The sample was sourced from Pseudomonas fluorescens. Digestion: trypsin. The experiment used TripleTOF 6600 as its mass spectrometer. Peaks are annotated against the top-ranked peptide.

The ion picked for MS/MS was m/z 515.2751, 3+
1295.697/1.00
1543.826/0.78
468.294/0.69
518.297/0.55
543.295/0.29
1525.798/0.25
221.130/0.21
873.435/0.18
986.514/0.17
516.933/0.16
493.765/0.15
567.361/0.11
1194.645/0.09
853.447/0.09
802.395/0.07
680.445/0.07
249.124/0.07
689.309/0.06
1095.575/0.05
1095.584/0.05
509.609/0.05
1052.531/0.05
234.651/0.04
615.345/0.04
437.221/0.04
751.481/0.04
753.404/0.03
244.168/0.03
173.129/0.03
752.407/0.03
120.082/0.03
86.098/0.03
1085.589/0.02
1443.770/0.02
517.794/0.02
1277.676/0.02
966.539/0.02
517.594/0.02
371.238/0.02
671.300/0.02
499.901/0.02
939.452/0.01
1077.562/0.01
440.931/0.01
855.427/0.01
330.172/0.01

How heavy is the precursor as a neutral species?
1542.803 Da, i.e. (m/z − 1.00728) × 3.

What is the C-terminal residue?
K (lysine).

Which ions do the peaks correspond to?
244.168: y2 +PK, 615.345: y6, 752.407: y7 +H, 853.447: y8 +T, 966.539: y9 +L, 1095.575: y10 +E, 1194.645: y11 +V, 1295.697: y12 +T, 249.124: b2 +TF, 1077.562: y10-H2O, 1277.676: y12-H2O, 221.130: a2, 509.609: precursor-NH3 3+, 86.098: imm L/I, 120.082: imm F

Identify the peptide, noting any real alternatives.
TFTVELTHSGNLPK
Confidence in the match: 99%
Not ruled out: none

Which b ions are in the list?
b2.

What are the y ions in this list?
y2, y6, y7, y8, y9, y10, y11 and y12.

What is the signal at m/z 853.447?
The peak at m/z 853.447 belongs to y8, i.e. the last 8 residues (THSGNLPK), charge 1+.